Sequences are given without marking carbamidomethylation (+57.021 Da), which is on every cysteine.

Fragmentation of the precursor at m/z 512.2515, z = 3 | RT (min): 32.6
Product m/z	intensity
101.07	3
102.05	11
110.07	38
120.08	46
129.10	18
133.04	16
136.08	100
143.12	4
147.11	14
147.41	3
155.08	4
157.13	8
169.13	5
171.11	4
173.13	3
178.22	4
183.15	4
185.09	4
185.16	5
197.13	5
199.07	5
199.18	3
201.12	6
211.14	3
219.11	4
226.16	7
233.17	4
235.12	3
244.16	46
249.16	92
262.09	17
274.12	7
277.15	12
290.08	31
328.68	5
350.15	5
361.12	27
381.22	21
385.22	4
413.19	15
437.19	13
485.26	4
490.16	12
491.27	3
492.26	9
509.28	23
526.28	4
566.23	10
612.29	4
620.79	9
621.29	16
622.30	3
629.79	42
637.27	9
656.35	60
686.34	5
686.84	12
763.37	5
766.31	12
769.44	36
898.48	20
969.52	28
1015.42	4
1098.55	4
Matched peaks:
ion	m/z
imm Y	136.08
a2	249.16
y5	656.35
y2	244.16
imm F	120.08
y10^2+	629.79
imm H	110.07
y6	769.44
int CE	290.08
y8	969.52
int CEA	361.12
y4	509.28
y3	381.22
y7	898.48
y1-H2O	129.10
int CE-CO	262.09
imm C(cam)	133.04
y10-NH3^2+	621.29
int FQH	413.19
y1	147.11
b3	437.19
int CEAE	490.16
b2	277.15
b6	766.31
imm E	102.05
b4	566.23
y4-NH3	492.26
b5	637.27
y10-H2O^2+	620.79
int IC	274.12
y2-H2O	226.16
y5^2+	328.68
y11^2+	686.34
y9	1098.55
int LFQH	526.28
y6^2+	385.22
y8^2+	485.26
int HP	235.12
imm Q	101.07
y4-H2O	491.27
Interpretation: YICEAELFQHPK
Chance of being right: 99%
Mods: only the fixed ones | Theoretical neutral mass: 1533.7286 Da | Precursor error: +2.6 ppm | Share of listed intensity explained: 89% | Backbone bonds with an ion: 11 of 11 | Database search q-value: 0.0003 | Measured neutral mass: 1533.733 Da | Termini: one end was not made by the enzyme

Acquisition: Conditions of this sample: run type: standard; material: synthetic tryptic peptide pool. Which instrument and fragmentation? Orbitrap Fusion ETD and HCD. The peptides are synthetic standards.